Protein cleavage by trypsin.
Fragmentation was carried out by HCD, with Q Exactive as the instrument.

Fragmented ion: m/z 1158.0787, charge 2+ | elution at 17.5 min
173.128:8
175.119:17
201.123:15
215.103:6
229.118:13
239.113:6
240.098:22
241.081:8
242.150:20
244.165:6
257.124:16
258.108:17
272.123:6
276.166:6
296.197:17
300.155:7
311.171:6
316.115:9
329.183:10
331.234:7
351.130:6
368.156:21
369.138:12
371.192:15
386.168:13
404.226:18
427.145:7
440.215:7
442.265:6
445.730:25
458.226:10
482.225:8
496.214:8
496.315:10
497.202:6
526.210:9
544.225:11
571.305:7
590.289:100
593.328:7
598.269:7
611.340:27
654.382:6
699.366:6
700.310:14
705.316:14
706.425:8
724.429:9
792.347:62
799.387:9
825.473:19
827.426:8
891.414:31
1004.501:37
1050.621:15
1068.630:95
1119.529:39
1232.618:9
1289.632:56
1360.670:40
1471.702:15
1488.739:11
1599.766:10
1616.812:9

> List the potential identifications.
LSLQEQQQAGIDIVSDGEQTR
ID confidence: 99%

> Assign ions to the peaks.
175.12 y1 | 276.17 y2 | 404.23 y3 | 590.29 y5 | 705.32 y6 | 792.35 y7 | 891.41 y8 | 1004.50 y9 | 1119.53 y10 | 1232.62 y11 | 1289.63 y12 | 1360.67 y13 | 1488.74 y14 | 201.12 b2 | 442.27 b4 | 571.31 b5 | 699.37 b6 | 827.43 b7 | 1471.70 y14-NH3 | 1599.77 y15-NH3 | 296.20 b3-H2O | 173.13 a2 | 229.12 int ID | 240.10 int QE-H2O | 242.15 int LQ | 257.12 int QQ | 258.11 int QE | 311.17 int SLQ-H2O | 329.18 int SLQ | 368.16 int QEQ-H2O | 371.19 int LQE | 386.17 int QEQ | 458.23 int SLQE

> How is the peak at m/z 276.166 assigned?
Peak m/z 276.166 -> y2: the last 2 residues (TR), charge 1+.